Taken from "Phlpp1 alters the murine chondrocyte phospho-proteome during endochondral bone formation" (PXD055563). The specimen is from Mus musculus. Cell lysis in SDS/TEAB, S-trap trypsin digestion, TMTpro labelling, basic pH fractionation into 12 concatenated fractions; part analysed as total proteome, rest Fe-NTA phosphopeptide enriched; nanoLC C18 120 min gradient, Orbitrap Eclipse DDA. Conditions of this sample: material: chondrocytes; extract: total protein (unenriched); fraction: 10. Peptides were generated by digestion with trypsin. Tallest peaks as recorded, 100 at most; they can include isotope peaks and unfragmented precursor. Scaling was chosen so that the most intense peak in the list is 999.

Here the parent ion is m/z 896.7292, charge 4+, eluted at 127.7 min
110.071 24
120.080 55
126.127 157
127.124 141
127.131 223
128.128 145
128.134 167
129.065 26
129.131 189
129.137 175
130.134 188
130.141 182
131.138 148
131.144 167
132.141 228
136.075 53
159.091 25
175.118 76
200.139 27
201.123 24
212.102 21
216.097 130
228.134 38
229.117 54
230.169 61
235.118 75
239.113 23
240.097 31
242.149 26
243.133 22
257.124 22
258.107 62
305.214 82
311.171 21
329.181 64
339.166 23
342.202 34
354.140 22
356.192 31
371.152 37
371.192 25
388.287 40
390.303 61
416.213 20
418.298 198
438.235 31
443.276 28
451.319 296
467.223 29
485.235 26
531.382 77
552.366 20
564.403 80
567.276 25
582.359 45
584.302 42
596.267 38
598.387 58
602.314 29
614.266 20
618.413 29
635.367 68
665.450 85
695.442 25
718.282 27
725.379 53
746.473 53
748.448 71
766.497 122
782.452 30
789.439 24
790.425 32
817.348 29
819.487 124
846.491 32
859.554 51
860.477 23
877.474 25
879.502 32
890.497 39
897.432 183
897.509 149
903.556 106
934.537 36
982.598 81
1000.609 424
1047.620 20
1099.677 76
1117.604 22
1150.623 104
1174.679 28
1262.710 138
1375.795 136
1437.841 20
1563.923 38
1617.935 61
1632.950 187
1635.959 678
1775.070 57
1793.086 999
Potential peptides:
1. TNLSSVSDC(cam)VQQVVELLQEQNIVPHTTIK(tmtpro) (probable)
Mods: carbamidomethylation on C9 and a TMTpro tag on K29; Monoisotopic mass: 3582.8888 Da; Matched intensity: 44%; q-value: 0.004; Residues the ladder does not order: T1-N2, S5-V6, S7-I22
Peaks accounted for: 110.071 [Imm-H]; 126.127 [reporter]; 127.124 [reporter]; 127.131 [reporter]; 128.128 [reporter]; 128.134 [reporter]; 129.131 [reporter]; 129.137 [reporter]; 130.134 [reporter]; 130.141 [reporter]; 131.138 [reporter]; 131.144 [reporter]; 132.141 [reporter]; 216.097 [b2]; 305.214 [intact tag]; 311.171 [b3-H2O]; 329.181 [b3]; 342.202 [internal VEL]; 356.192 [internal VQQ]; 371.192 [internal LQE]; 416.213 [b4]; 443.276 [y5-H2O 2+]; 451.319 [y1]; 485.235 [b5-H2O]; 564.403 [y2]; 584.302 [b6-H2O]; 602.314 [b6]; 665.450 [y3]; 766.497 [y4]; 903.556 [y5]; 982.598 [y6-H2O]; 1000.609 [y6]; 1099.677 [y7]; 1437.841 [y10-NH3]